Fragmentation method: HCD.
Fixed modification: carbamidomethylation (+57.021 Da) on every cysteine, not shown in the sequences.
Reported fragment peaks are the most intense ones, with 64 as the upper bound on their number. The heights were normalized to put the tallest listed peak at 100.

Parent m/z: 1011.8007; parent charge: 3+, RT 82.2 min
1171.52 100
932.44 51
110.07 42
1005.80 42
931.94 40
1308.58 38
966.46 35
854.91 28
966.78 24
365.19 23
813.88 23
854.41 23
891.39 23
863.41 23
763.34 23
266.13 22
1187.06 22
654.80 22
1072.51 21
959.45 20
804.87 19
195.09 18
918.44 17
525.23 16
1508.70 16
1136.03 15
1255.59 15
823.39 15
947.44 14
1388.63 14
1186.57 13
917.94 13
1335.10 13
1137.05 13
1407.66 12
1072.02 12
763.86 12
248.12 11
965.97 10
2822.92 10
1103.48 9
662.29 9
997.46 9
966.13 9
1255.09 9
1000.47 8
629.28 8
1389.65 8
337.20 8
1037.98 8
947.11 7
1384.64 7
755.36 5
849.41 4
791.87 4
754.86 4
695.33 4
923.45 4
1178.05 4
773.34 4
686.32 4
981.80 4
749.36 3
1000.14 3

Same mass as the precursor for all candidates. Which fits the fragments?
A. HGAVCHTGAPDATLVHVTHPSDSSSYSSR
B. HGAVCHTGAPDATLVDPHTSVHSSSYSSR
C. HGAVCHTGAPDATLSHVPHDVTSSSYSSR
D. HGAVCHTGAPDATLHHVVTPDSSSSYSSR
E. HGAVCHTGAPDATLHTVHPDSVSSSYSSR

E
Matched b and y ions per candidate: 19 for A, 19 for B, 19 for C, 21 for D and 30 for E.

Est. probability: 99%
Assignments:
- 110.07: immonium H
- 195.09: b2
- 248.12: b3-H2O
- 266.13: b3
- 337.20: a4
- 365.19: b4
- 525.23: b5
- 629.28: b13-H2O^2
- 654.80: y12^2
- 662.29: b6
- 686.32: y6
- 695.33: y13-H2O^2
- 754.86: y14^2
- 755.36: y14^2 iso1
- 763.34: b7
- 773.34: y7
- 804.87: b16-H2O^2
- 813.88: b16^2
- 823.39: y15^2
- 854.41: y8-H2O
- 863.41: b17^2
- 891.39: b9
- 931.94: b18^2
- 932.44: b18^2 iso1
- 947.11: y27^3
- 947.44: y27^3 iso1
- 959.45: y9
- 965.97: y18^2
- 1005.80: parent-H2O^3
- 1037.98: b20^2
- 1072.02: y20^2
- 1072.51: b21-H2O^2
- 1103.48: b11
- 1136.03: y22^2
- 1171.52: y11
- 1178.05: y23-NH3^2
- 1186.57: y23^2
- 1255.09: y24^2
- 1255.59: y24^2 iso1
- 1308.58: y12
- 1335.10: y25^2
- 1384.64: y26^2
- 1388.63: b14
- 1389.65: y13-H2O
- 1407.66: y13
- 1508.70: y14